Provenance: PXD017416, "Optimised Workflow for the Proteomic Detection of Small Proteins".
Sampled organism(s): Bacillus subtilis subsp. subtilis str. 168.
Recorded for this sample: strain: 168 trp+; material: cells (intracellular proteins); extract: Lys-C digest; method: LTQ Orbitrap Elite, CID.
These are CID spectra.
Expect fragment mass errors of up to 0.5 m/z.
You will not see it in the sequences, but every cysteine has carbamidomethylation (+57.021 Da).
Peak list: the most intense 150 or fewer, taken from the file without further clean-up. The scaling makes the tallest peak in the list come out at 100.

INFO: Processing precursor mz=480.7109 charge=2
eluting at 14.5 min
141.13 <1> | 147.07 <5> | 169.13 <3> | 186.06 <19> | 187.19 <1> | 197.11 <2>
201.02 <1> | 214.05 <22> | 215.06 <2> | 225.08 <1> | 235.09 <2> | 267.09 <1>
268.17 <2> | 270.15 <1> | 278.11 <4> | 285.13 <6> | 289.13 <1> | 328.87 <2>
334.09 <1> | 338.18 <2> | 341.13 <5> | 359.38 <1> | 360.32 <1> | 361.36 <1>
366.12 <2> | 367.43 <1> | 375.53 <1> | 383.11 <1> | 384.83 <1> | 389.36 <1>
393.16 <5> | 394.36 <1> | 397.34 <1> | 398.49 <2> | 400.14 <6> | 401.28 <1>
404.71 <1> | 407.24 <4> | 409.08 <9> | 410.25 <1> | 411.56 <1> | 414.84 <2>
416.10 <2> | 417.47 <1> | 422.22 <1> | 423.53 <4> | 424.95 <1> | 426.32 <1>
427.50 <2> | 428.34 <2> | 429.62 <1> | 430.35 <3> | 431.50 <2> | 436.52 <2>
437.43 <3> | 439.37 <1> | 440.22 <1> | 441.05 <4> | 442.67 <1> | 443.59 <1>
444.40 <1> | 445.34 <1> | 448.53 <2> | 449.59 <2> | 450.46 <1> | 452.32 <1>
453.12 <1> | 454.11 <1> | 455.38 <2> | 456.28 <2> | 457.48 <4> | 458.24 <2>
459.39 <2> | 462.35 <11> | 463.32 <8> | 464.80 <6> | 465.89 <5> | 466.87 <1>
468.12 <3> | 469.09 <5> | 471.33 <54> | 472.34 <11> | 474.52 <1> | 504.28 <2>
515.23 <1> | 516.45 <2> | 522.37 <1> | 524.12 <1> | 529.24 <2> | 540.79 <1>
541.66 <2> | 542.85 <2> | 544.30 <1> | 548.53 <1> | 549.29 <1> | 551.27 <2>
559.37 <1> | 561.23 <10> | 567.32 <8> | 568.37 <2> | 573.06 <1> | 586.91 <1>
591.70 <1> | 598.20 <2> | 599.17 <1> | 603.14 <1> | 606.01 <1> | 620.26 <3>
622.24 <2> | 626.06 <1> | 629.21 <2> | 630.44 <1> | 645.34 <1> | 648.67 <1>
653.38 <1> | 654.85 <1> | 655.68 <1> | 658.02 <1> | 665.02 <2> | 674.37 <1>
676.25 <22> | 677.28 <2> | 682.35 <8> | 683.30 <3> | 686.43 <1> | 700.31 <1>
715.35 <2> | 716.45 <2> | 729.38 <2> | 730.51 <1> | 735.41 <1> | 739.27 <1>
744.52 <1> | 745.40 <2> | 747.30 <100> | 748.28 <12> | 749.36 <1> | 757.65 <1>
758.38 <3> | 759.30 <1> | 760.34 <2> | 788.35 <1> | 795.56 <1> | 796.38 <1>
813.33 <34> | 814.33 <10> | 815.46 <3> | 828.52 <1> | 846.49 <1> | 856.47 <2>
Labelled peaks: y3+ +AHN (341.13); y4+ +Y (504.28); y5+ +G (561.23); y6+ +D (676.25); y7+ +A (747.30); b2+ +NV (214.05); b3+ +A (285.13); b4+ +D (400.14); b6+ +GY (620.26); a2+ (186.06); precursor-H2O++ (471.33); b4+ isotope (401.28); y6+ isotope (677.28); y7+ isotope (748.28)
Call: NVADGYAHN
Match confidence: 0.99
Next best: n/a
Formula: C40H57N13O15 | Calculated mass: 959.4097 Da | Error: -2.6 ppm | Share of listed intensity explained: 46% | Source protein: Large ribosomal subunit protein bL9 (rplI, P37437) | Position in protein: 20-28 | Organism: Bacillus subtilis | Observed mass: 959.407 Da